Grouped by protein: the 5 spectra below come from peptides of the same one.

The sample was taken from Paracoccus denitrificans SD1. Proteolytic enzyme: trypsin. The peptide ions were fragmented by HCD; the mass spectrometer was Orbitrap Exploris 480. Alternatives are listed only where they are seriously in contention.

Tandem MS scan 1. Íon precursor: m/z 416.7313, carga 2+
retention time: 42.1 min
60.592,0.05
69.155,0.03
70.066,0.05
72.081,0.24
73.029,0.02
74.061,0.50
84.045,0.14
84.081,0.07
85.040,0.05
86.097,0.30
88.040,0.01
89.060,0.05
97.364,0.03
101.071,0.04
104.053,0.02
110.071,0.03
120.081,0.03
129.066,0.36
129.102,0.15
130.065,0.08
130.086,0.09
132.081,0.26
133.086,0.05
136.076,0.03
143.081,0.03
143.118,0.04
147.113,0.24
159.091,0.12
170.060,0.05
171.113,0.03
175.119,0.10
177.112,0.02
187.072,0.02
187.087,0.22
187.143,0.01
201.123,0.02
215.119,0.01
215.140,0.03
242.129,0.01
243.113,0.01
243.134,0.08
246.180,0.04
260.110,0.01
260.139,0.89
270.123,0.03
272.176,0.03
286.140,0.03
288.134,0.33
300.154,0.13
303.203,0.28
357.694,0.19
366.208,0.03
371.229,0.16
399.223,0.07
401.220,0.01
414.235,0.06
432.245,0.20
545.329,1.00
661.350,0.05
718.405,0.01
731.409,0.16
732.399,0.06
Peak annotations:
y1	147.11
y2	246.18
y3	303.20
y4	432.25
y5	545.33
y6	731.41
y6²⁺	366.21
b2	288.13
b3	401.22
y1-H2O	129.10
y1-NH3	130.09
y4-H2O	414.24
y6-NH3²⁺	357.69
b2-H2O	270.12
a1	74.06
a2	260.14
int. EG	187.07
int. LE-CO	215.14
int. LE	243.13
int. EGV	286.14
int. LEG	300.15
int. LEGV	399.22
V immonium	72.08
E-H2O immonium	84.05
K-NH3 immonium	84.08
L/I immonium	86.10
W immonium	159.09
Plausible peptides:
- TWLEGVK 0.99

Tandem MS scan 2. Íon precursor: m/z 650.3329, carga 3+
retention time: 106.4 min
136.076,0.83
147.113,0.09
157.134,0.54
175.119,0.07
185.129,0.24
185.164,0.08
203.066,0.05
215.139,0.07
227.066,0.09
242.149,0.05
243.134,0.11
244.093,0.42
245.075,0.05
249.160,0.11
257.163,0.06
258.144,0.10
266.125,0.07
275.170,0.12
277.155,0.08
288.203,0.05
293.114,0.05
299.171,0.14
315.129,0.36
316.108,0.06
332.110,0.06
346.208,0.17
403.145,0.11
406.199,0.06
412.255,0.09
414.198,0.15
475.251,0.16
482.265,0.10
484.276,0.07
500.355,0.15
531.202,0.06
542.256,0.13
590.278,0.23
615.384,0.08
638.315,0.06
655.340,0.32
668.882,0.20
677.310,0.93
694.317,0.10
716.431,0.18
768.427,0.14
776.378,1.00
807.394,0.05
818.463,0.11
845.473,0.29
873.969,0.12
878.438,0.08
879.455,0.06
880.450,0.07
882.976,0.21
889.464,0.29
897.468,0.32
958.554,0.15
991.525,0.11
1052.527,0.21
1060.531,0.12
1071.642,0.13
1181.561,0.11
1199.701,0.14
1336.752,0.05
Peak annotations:
y1	147.11
y2	275.17
y3	346.21
y4	475.25
y5	590.28
y6	677.31
y7	776.38
y8	889.46
y9	1052.53
y10	1181.56
b2	244.09
b3	315.13
b4	414.20
b5	542.26
b6	655.34
b7	768.43
b8	897.47
b9	1060.53
y2-H2O	257.16
y2-NH3	258.14
b2-NH3	227.07
b6-NH3	638.32
b8-H2O	879.46
int. SD	203.07
int. LE-CO	215.14
int. QL	242.15
int. LE	243.13
int. DE	245.08
int. YL-CO	249.16
int. YL	277.16
int. EY	293.11
int. QAV	299.17
int. SDE	332.11
int. SDEA	403.15
int. LEY	406.20
int. AVQL	412.26
int. QLLE	484.28
Y immonium	136.08
Plausible peptides:
- DQAVQLLEYLVSDEAQK 0.99

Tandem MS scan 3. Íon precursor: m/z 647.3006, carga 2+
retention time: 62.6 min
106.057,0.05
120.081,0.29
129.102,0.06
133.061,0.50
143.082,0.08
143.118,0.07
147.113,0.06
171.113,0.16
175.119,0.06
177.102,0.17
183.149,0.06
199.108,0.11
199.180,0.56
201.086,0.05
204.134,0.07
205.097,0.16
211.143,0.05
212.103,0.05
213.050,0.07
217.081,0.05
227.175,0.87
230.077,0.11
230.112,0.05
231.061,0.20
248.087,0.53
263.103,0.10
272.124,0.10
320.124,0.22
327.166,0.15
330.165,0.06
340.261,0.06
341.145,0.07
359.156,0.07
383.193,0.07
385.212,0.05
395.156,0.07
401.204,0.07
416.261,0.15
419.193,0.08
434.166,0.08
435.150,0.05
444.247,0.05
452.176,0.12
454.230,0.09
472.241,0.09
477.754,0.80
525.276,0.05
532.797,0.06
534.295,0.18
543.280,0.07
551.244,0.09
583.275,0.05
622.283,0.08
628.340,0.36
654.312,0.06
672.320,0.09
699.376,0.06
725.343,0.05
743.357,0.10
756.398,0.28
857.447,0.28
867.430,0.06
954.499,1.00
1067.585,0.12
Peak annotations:
y1	133.06
y2	248.09
y3	395.16
y4	452.18
y5	551.24
y6	622.28
b2	143.08
b3	230.11
b4	359.16
b5	472.24
b6	543.28
b7	672.32
b8	743.36
y2-H2O	230.08
y2-NH3	231.06
y4-H2O	434.17
y4-NH3	435.15
b3-H2O	212.10
b4-H2O	341.15
b5-H2O	454.23
b7-H2O	654.31
b8-H2O	725.34
a5	444.25
int. AEA	272.12
int. GFD	320.12
int. SEL	330.17
int. ASEL	401.20
int. VGFD	419.19
F immonium	120.08
Plausible peptides:
- AASELAEAVGFDN 0.99
Likely co-fragmented peptide: LILPTGAPDGALR [z=2] - y1 175.12, b2 227.18, b3 340.26, y4 416.26, y6 628.34, y7 699.38, y8 756.40, y9 857.45, y10 954.50, y11 1067.59

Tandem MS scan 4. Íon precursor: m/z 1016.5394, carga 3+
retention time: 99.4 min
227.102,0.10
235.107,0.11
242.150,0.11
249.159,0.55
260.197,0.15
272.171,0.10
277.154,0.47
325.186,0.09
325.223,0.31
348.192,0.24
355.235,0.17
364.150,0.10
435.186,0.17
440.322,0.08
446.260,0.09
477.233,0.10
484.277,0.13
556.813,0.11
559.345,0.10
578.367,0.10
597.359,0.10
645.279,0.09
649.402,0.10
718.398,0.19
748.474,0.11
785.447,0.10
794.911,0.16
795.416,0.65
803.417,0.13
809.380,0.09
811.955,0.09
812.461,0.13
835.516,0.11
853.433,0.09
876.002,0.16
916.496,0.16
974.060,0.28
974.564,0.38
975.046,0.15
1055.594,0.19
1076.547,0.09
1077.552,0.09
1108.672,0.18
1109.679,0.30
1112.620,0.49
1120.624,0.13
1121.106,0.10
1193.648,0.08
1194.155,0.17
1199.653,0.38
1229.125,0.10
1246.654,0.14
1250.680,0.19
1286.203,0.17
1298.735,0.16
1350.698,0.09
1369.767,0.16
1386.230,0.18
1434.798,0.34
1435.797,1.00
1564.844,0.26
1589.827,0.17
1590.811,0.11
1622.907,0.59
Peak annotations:
y2	260.20
y4	446.26
y5	559.35
y7	803.42
y8	916.50
y10	1112.62
y10²⁺	556.81
y11	1199.65
y13	1369.77
y16	1622.91
y16²⁺	811.96
y17²⁺	876.00
y19²⁺	974.06
y20²⁺	1055.59
y22²⁺	1193.65
y23²⁺	1250.68
y25²⁺	1350.70
y26²⁺	1386.23
b2	277.15
b3	348.19
b4	477.23
b7	809.38
a2	249.16
int. YA	235.11
int. PGVA	325.19
int. PVK	325.22
int. YAE	364.15
int. YAEA	435.19
int. PVKPGV	578.37
y16²⁺ M+1	812.46
y19²⁺ M+1	974.56
y22²⁺ M+1	1194.16
Plausible peptides:
- IYAEANFEYPVKPGVAVSPVIEDIADLK 0.99

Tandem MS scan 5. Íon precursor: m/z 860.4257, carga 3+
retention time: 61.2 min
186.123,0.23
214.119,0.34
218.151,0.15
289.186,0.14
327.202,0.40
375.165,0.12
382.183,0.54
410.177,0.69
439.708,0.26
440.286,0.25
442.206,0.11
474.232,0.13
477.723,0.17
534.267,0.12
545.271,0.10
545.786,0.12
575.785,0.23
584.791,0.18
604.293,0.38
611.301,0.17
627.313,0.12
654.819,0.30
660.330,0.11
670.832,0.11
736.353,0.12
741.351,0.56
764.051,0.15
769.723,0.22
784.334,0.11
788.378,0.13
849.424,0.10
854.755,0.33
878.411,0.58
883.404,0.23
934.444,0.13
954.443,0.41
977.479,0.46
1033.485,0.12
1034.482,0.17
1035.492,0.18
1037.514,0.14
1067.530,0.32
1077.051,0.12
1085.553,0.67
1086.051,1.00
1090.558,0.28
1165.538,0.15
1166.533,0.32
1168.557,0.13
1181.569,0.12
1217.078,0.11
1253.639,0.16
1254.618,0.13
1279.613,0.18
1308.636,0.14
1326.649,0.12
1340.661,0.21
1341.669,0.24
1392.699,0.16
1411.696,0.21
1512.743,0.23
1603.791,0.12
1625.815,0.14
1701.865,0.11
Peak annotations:
y2	218.15
y3	289.19
y6	604.29
y7	741.35
y8	878.41
y8²⁺	439.71
y9	977.48
y10	1090.56
y10²⁺	545.79
y11	1253.64
y11²⁺	627.31
y12	1340.66
y12²⁺	670.83
y13	1411.70
y14	1512.74
y15	1625.82
y20²⁺	1085.55
y21³⁺	769.72
b4	410.18
b7	784.33
b8	883.40
b8²⁺	442.21
b9	954.44
b9²⁺	477.72
b10	1067.53
b10²⁺	534.27
b11	1168.56
b11²⁺	584.79
b13	1326.65
b16	1701.87
b22²⁺	1181.57
b23²⁺	1217.08
y20-NH3²⁺	1077.05
b11-H2O²⁺	575.79
b12-H2O²⁺	611.30
b13-H2O	1308.64
b13-H2O²⁺	654.82
b14-H2O²⁺	736.35
a4	382.18
parent-NH3³⁺	854.76
int. PYN	375.17
int. PYNV	474.23
int. PYNVA	545.27
y20²⁺ M+1	1086.05
y12 M+1	1341.67
Plausible peptides:
- SGQHPYNVALTASYIVHHGEEAAK 0.99
Likely co-fragmented peptide: NVILIMTSNAGAADQAK [z=2] - b2 214.12, b3 327.20, b4 440.29, y7 660.33, y11 1033.49

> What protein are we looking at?
Extracellular solute-binding protein, family 1 (Pden_4447, A1BAG7).

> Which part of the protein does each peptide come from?
SGQHPYNVALTASYIVHHGEEAAK (155-178), TWLEGVK (179-185), DQAVQLLEYLVSDEAQK (266-282), IYAEANFEYPVKPGVAVSPVIEDIADLK (283-310), AASELAEAVGFDN (325-337).

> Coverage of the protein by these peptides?
Together they cover 89 out of 337 residues (26%).